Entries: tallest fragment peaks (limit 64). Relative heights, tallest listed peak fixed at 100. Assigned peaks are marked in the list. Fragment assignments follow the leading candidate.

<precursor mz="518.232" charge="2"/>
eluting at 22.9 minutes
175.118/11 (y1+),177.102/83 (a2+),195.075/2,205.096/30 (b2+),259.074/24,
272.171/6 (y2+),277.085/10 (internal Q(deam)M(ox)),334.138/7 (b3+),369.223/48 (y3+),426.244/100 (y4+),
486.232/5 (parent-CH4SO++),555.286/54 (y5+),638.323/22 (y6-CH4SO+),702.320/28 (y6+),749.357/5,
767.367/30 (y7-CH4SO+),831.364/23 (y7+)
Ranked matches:
- GFQ(deam)M(ox)Q(deam)GPPR	0.99
PTMs: deamidation on Q3, oxidation on M4 and deamidation on Q5
Elemental formula: C44H66N12O15S
Calculated mass: 1034.4491 Da
Cleavages seen: 7 of 8
Neutral mass: 1034.449 Da
Residues the ladder does not order: G1-F2

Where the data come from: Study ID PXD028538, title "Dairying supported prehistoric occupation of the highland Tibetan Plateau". The sample under study is from Homo sapiens. Paleoproteomic study of ancient dental calculus from 40 individuals at archaeological sites across the interior Tibetan Plateau, spanning the late Neolithic to the Imperial period, to trace the onset of dairy consumption. Individuals were grouped by whether they came from arable or non-arable (high-altitude steppe) regions. Extraction blanks and ancient sheep bone positive controls were processed with each of five extraction batches. The sample: extract: SP3 protein extraction, tryptic peptides. Protein cleavage by trypsin. Data were collected on Q Exactive.